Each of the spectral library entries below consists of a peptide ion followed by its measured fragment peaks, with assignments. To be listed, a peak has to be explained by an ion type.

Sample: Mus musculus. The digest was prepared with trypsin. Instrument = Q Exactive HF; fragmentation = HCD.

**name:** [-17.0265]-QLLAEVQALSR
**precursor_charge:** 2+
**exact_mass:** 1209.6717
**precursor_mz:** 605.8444
157.134 (0.08) = LA-CO internal
173.093 (0.06) = AE-CO internal
175.119 (0.32) = y1
183.114 (0.05) = LS-H2O internal
185.130 (0.13) = LA internal
197.131 (0.08) = a2
201.087 (0.34) = AE internal
201.122 (0.14) = LS internal
225.124 (0.07) = b2
229.119 (0.06) = EV internal
245.127 (0.06) = y2-NH3
262.150 (0.30) = y2
299.174 (0.04) = VQA internal
300.157 (0.06) = AEV internal
310.213 (0.17) = a3
314.172 (0.16) = LAE internal
338.207 (0.87) = b3
375.236 (0.15) = y3
409.243 (0.39) = b4
446.272 (0.48) = y4
538.291 (0.12) = b5
556.320 (0.05) = y5-H2O
557.309 (0.09) = y5-NH3
574.330 (0.67) = y5
673.399 (1.00) = y6
784.433 (0.07) = y7-H2O
802.441 (0.79) = y7
836.459 (0.04) = b8
855.471 (0.04) = y8-H2O
873.482 (0.54) = y8
How sure: 99%

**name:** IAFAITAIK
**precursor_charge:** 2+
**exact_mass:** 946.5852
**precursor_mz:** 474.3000
120.081 (0.94) = immonium F
129.102 (0.21) = y1-H2O
130.087 (0.12) = y1-NH3
147.113 (0.26) = y1
157.134 (1.00) = a2
185.128 (0.69) = b2
187.145 (0.05) = IT-CO internal
191.118 (0.24) = AF-CO internal
197.129 (0.08) = IT-H2O internal
215.138 (0.07) = IT internal
219.113 (0.25) = AF internal
242.187 (0.05) = y2-H2O
260.197 (0.30) = y2
268.166 (0.12) = AIT-H2O internal
286.176 (0.15) = AIT internal
290.150 (0.13) = AFA internal
331.235 (0.22) = y3
332.196 (0.12) = b3
357.213 (0.19) = AITA internal
403.237 (0.07) = b4
432.282 (0.38) = y4
545.366 (0.39) = y5
616.403 (0.58) = y6
688.399 (0.04) = b7
763.472 (0.99) = y7
834.510 (0.60) = y8
How sure: 99%

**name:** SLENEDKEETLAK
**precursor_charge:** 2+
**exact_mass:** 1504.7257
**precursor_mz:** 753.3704
129.102 (0.36) = y1-H2O
130.086 (0.21) = y1-NH3
147.113 (0.33) = y1
173.129 (1.00) = a2
200.139 (0.07) = y2-H2O
201.124 (0.42) = b2
216.098 (0.07) = EN-CO internal
218.150 (0.37) = y2
226.082 (0.07) = EN-H2O internal
243.133 (0.08) = LE internal
244.093 (0.08) = EN internal
245.077 (0.21) = ED internal
330.166 (0.08) = b3
331.234 (0.09) = y3
432.282 (0.14) = y4
561.322 (0.10) = y5
573.250 (0.06) = b5
588.792 (0.17) = y10^2+
644.306 (0.16) = y11-H2O^2+
653.313 (0.24) = y11^2+
672.359 (0.05) = y6-H2O
690.370 (0.15) = y6
709.854 (0.07) = y12^2+
818.468 (0.12) = y7
933.490 (0.21) = y8
945.410 (0.06) = b8
1062.537 (0.10) = y9
1074.454 (0.06) = b9
1157.507 (0.05) = b10-H2O
1158.505 (0.06) = b10-H2O iso1
1159.537 (0.07) = y10-NH3
1175.506 (0.08) = b10
1176.564 (0.23) = y10
1287.611 (0.05) = y11-H2O
1288.593 (0.12) = b11
1305.621 (0.18) = y11
How sure: 99%

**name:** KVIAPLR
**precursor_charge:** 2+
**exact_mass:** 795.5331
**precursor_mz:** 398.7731
157.109 (0.02) = y1-H2O
158.092 (0.05) = y1-NH3
175.119 (0.33) = y1
200.176 (0.02) = a2
210.159 (0.05) = b2-H2O
211.144 (0.10) = b2-NH3
228.171 (0.07) = b2
270.192 (0.02) = y2-H2O
271.177 (0.02) = y2-NH3
288.203 (0.03) = y2
323.244 (0.02) = b3-H2O
367.245 (0.02) = y3-H2O
368.229 (0.14) = y3-NH3
385.256 (0.14) = y3
390.263 (0.04) = prec-NH3^2+
439.269 (0.03) = y4-NH3
456.293 (0.27) = y4
569.377 (1.00) = y5
668.445 (0.53) = y6
How sure: 99%

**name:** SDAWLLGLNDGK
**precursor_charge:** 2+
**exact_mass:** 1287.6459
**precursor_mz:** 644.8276
129.102 (0.80) = y1-H2O
130.087 (0.22) = y1-NH3
147.113 (0.42) = y1
159.092 (1.00) = immonium W
203.067 (0.34) = b2
204.134 (0.21) = y2
274.104 (0.28) = b3
319.162 (0.16) = y3
432.189 (0.15) = a4
433.204 (0.30) = y4
460.183 (0.22) = b4
546.293 (0.16) = y5
573.270 (0.15) = b5
603.312 (0.88) = y6
716.395 (0.72) = y7
829.479 (0.51) = y8
How sure: 99%